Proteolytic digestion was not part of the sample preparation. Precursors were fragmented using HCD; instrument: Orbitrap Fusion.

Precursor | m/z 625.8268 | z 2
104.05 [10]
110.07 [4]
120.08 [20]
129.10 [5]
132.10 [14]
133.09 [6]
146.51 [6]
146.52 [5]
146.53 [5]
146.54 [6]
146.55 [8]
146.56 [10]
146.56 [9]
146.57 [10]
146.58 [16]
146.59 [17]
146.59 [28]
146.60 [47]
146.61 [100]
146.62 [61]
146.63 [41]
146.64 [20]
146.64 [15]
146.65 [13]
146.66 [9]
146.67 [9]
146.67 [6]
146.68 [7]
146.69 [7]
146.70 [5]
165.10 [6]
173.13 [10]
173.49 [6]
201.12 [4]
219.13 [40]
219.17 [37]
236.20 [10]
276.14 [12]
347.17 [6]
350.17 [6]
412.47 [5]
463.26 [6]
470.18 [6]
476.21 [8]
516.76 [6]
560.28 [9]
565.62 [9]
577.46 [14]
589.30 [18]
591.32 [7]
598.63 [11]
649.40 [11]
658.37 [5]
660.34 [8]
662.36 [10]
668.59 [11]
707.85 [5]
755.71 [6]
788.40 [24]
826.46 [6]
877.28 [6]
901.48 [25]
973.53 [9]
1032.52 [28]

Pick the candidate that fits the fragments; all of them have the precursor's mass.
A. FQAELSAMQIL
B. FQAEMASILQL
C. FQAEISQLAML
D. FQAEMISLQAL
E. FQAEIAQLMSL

E. Number of matched b and y ions: 6 for A, 4 for B, 6 for C, 4 for D and 14 for E.

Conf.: 0.99
Ion assignments: 132.10 y1; 219.13 y2; 350.17 y3; 463.26 y4; 591.32 y5; 662.36 y6; 276.14 b2; 347.17 b3; 476.21 b4; 589.30 b5; 660.34 b6; 788.40 b7; 901.48 b8; 1032.52 b9; 201.12 y2-H2O; 104.05 imm. M; 120.08 imm. F